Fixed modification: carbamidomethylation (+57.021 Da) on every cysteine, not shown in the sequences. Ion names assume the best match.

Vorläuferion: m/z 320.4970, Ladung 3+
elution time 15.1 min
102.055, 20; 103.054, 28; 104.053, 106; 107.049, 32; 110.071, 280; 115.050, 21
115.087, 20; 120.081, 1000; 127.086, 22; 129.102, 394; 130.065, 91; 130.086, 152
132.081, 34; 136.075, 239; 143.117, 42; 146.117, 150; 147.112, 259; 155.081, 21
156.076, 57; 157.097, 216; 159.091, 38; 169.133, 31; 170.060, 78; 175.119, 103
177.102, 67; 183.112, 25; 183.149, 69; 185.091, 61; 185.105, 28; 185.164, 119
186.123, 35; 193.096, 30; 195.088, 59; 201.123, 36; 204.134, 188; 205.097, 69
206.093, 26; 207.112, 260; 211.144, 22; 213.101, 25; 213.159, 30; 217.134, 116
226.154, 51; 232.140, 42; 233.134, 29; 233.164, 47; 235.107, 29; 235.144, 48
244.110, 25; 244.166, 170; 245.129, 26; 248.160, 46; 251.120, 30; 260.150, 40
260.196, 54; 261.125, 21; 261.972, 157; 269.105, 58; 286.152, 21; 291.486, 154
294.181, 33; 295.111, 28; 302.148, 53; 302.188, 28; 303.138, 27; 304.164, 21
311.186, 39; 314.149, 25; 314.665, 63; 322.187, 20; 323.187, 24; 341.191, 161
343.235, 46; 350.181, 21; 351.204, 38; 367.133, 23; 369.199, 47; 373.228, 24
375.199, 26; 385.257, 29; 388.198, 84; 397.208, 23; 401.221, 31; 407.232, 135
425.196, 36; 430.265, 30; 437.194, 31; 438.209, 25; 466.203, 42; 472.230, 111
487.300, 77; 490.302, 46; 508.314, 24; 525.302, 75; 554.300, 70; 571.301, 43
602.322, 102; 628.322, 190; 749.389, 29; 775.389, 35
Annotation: {"104.053": "Imm-M", "110.071": "Imm-H", "120.081": "Imm-F", "129.102": "y1-H2O+", "130.086": "y1-NH3+", "147.112": "y1+", "157.097": "a2+", "185.091": "b2+", "186.123": "y2-H2O+", "204.134": "y2+", "286.152": "y5++", "291.486": "y8+++", "302.148": "int(PFG)", "304.164": "a3+", "314.149": "b3-H2O+", "314.665": "y6++", "341.191": "y3+", "388.198": "y7++", "425.196": "int(GVMH)", "472.230": "y4+", "571.301": "y5+", "628.322": "y6+", "775.389": "y7+"}
Rank 1: SPFGVMHGK
Confidence: 99%
Formula: C43H66N12O11S
Precursor mass error: -0.3 ppm
Intensity explained: 48%
Bonds covered: 8 of 8
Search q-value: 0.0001
Measured neutral mass: 958.469 Da
Residues the ladder does not order: none

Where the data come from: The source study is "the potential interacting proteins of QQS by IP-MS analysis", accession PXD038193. Source organism: Arabidopsis thaliana. The enzyme used for digestion was trypsin. Spectra were acquired by HCD fragmentation; the instrument was LTQ.